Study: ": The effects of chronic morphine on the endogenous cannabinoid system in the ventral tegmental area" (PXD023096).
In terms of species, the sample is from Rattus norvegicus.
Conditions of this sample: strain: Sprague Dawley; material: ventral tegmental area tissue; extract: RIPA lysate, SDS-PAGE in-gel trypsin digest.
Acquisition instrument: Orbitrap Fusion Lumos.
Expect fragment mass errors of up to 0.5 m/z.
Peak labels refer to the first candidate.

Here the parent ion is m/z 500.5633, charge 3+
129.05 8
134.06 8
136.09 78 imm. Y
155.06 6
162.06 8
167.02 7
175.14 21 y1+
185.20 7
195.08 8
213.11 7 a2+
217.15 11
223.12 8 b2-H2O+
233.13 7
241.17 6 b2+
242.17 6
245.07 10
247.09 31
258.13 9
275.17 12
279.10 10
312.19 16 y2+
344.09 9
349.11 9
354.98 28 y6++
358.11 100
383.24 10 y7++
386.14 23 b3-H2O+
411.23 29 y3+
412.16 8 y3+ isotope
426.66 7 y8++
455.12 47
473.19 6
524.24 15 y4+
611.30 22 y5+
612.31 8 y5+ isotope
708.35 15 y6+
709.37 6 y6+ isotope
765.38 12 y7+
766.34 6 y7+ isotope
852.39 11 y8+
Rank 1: [-17.0265]-QEYDESGPSIVHR
P(correct): 0.99
Formula: C64H94N18O24; Calculated mass: 1498.6688 Da; Error: -0.5 ppm; Precursor neutral mass: 1498.668 Da